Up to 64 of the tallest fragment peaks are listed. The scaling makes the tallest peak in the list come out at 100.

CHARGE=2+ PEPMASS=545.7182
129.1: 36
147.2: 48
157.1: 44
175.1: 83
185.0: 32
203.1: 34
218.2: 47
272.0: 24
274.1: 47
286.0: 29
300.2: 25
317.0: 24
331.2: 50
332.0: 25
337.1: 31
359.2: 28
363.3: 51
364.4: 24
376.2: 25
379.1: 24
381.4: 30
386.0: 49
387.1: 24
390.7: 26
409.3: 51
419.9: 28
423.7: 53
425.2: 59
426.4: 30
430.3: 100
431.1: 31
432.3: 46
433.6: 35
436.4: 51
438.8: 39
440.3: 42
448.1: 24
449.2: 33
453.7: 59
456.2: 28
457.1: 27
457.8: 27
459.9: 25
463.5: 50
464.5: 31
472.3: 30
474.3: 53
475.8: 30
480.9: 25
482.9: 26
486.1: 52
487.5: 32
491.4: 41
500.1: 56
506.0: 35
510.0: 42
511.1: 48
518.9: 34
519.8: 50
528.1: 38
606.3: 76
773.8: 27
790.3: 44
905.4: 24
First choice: SDS[+79.9663]DSSTLAK
Probability: 85%
Close rivals: S[+79.9663]DSDSSTLAK (confidence 15%)
Molecular formula: C39H68N11O23P | Intensity explained: 19% | Backbone bonds with an ion: 6 of 9 | Protein match: Protein WWC2 (Wwc2, Q6NXJ0) | Species: Mus musculus
Annotation, assuming the first:
* 129.1 = y(1)-18
* 147.2 = y(1)
* 175.1 = a(2)
* 203.1 = b(2)
* 218.2 = y(2)
* 272.0 = b(3)-98
* 331.2 = y(3)
* 432.3 = y(4)
* 606.3 = y(6)
* 905.4 = y(9)-98

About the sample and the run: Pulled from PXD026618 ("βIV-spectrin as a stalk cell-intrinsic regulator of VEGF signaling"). Origin (species): Mus musculus. Recorded for this sample: material: endothelial cells; extract: phosphopeptide enrichment, TiO2. Instrument: Orbitrap Fusion Lumos. Low-resolution MS/MS; allow 0.5 m/z on fragment masses.